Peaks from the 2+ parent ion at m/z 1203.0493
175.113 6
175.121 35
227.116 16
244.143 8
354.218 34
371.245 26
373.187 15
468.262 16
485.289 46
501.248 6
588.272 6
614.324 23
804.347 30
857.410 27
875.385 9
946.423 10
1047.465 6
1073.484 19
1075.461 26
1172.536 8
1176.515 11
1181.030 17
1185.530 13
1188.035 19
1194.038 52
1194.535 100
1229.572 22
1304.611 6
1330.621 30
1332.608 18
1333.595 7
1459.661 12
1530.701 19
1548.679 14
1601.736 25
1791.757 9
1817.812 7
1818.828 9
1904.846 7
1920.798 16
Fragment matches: {"175.121": "y1 +R", "371.245": "y3 +PV", "485.289": "y4 +N", "614.324": "y5 +E", "857.410": "y7 +NE", "1073.484": "y9 +SE", "1229.572": "y11 +GV", "1330.621": "y12 +T", "1459.661": "y13 +E", "1530.701": "y14 +A", "1601.736": "y15 +A", "1817.812": "y17 +SE", "1904.846": "y18 +S", "244.143": "b2 +SR", "373.187": "b3 +E", "501.248": "b4 +Q", "588.272": "b5 +S", "804.347": "b7 +SE", "875.385": "b8 +A", "946.423": "b9 +A", "1075.461": "b10 +E", "1176.515": "b11 +T", "1332.608": "b13 +GV", "1548.679": "b15 +SE", "1791.757": "b17 +NE", "1920.798": "b18 +E", "354.218": "y3-NH3", "468.262": "y4-NH3", "227.116": "b2-NH3", "1047.465": "a10", "1304.611": "a13", "1194.038": "precursor-H2O++", "1194.535": "precursor-NH3++", "1818.828": "y17 iso1"}
Candidate sequences: {"SREQSSEAAETGVSENEENPVR": 0.99}
Modifications: none
Chemical formula: C94H153N31O43
Share of listed intensity explained: 91%
Bonds covered: 15 of 21
Source protein: Sister chromatid cohesion protein PDS5 homolog A (PDS5A, Q29RF7)
Residues: 1182-1203
Protein's organism: Homo sapiens
Neutral mass: 2404.084 Da

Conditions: The analysed material came from Homo sapiens. Recorded for this sample: clinical group: histologically normal; time: adult; material: CD8+ T cells; extract: basic reversed-phase peptide fractionation; method: basic reversed-phase fractionation, LTQ Orbitrap Elite; fraction: 10. Protein digestion was performed with trypsin. Peptide fragmentation: HCD.